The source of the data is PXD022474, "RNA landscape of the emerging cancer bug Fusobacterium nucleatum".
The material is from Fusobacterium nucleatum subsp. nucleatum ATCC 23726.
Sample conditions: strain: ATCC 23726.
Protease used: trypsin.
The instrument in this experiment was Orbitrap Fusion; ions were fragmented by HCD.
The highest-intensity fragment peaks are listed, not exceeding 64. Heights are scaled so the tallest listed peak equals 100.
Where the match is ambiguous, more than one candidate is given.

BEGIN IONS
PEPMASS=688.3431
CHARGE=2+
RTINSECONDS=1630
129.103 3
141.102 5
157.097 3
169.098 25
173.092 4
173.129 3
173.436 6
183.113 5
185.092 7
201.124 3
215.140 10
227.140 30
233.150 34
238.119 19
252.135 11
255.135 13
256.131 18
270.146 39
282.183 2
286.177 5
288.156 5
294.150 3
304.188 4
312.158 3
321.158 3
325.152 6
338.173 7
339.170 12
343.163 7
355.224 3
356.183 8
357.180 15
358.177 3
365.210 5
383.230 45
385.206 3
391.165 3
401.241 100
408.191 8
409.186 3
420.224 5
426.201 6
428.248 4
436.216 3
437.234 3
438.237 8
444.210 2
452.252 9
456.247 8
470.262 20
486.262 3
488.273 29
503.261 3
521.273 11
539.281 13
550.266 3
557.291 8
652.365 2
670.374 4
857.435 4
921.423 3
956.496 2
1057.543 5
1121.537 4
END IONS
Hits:
* (+26)-EVTVEEINAAM(ox)K, 40%
Observed mass: 1374.672 Da
Annotation: y1-18 = 129.103, a2 = 227.140, b2 = 255.135, y2 = 294.150, b3-18 = 338.173, b3 = 356.183, y4 = 436.216, b4-18 = 437.234, y5 = 550.266, y8-64 = 857.435, y8 = 921.423, y10 = 1121.537